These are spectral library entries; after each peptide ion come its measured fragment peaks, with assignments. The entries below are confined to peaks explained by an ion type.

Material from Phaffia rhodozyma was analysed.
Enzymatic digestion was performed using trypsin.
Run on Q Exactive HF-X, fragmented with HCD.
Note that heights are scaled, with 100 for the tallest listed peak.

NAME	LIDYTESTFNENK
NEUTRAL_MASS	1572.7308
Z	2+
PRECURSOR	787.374
Masse 199.180 Int. 100.0 (a(2))
Masse 129.102 Int. 44.5 (y(1)-18)
Masse 342.202 Int. 35.8 (b(3))
Masse 227.175 Int. 32.1 (b(2))
Masse 1347.567 Int. 30.3 (y(11))
Masse 1069.478 Int. 23.0 (y(9))
Masse 968.435 Int. 22.1 (y(8))
Masse 839.390 Int. 19.1 (y(7))
Masse 504.242 Int. 16.1 (y(4))
Masse 136.075 Int. 15.1 (Y immonium)
Masse 651.307 Int. 13.4 (y(5))
Masse 261.155 Int. 12.5 (y(2))
Masse 1232.539 Int. 12.4 (y(10))
Masse 752.358 Int. 8.8 (y(6))
Masse 120.081 Int. 8.7 (F immonium)
Masse 147.113 Int. 8.4 (y(1))
END
Reliability: confident, 99%